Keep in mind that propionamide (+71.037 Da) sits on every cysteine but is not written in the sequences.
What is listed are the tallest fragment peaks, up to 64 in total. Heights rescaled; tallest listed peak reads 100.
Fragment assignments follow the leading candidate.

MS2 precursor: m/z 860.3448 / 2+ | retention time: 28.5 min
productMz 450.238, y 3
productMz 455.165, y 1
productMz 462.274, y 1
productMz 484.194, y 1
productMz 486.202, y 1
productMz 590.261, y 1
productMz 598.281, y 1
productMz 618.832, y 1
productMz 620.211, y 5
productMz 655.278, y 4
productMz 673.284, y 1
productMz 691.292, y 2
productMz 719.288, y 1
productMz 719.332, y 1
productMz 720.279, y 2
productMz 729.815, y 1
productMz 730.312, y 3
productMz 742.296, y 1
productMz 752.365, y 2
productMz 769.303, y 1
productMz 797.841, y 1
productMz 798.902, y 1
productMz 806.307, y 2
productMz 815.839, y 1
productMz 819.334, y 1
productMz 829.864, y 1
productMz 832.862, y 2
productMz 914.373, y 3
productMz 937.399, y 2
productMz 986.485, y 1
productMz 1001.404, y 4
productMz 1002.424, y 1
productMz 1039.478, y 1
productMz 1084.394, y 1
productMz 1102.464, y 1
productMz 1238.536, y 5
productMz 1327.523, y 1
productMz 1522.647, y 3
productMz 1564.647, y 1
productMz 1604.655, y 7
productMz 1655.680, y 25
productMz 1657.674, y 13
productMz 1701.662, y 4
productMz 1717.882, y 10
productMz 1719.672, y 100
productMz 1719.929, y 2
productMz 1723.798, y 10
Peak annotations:
y4 450.238
y8 914.373
y9 +S 1001.404
y14 1604.655
b5 620.211
b6 +V 719.288
b7 +S 806.307
b9 +M[Oxidation]M 1084.394
a6 691.292
precursor 1719.672
Likeliest peptide: DM[Oxidation]GYHVSM[Oxidation]MADSTSR, tentative; alternatively DM[Oxidation]GYHVSMM[Oxidation]ADSTSR, doubtful
The doubt is over which residue is modified.
Protein's organism: Homo sapiens

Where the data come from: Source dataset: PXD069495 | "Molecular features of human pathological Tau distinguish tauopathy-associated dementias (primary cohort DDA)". Species sampled: Homo sapiens. The sample: material: cerebral cortex; clinical group: chronic traumatic encephalopathy; extract: sarkosyl-insoluble fraction. Peptides were produced with trypsin as the protease. Recorded on timsTOF Pro.